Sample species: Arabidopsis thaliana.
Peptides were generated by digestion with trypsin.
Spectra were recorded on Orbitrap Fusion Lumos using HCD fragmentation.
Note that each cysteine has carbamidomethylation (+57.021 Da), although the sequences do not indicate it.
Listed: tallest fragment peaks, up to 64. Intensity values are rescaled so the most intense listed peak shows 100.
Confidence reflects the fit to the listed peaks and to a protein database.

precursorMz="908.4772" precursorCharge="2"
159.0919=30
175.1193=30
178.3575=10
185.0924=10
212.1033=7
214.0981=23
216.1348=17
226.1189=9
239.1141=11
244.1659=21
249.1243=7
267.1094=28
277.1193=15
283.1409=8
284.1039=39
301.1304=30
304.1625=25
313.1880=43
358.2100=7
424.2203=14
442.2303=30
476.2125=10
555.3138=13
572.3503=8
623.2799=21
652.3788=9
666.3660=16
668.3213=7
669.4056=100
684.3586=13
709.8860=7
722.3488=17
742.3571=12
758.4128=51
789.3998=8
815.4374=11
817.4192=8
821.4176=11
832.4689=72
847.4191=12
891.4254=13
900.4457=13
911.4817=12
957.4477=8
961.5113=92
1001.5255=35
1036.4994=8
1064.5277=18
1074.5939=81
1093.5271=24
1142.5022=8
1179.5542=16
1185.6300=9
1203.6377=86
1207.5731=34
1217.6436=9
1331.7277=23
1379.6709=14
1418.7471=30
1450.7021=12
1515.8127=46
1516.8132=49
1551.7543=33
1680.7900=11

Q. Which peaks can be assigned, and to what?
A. 175.1193 is y1, 572.3503 is y5, 669.4056 is y6, 832.4689 is y7, 961.5113 is y8, 1074.5939 is y9, 1203.6377 is y10, 1331.7277 is y11, 666.3660 is y11(2+), 709.8860 is y12(2+), 1515.8127 is y13, 758.4128 is y13(2+), 815.4374 is y14(2+), 301.1304 is b2, 742.3571 is b6, 821.4176 is b14(2+), 652.3788 is y6-NH3, 1185.6300 is y10-H2O, 284.1039 is b2-NH3, 185.0924 is internal PS, 212.1033 is internal NP, 216.1348 is internal SK, 283.1409 is internal PGQ, 313.1880 is internal PSK, 442.2303 is internal PSKE, 555.3138 is internal PSKEI, 684.3586 is internal PSKEIE, 159.0919 is Imm-W, 1516.8132 is y13 M+1

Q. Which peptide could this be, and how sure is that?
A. WNPSKEIEYPGQVLR, 0.99
Likely also present: HETASIDQFSWGVANR/2 at m/z 909.43, with 267.1094 is b2, 789.3998 is y7, 1064.5277 is y9, 1179.5542 is y10, 1379.6709 is y12, 1450.7021 is y13, 1551.7543 is y14, 1680.7900 is y15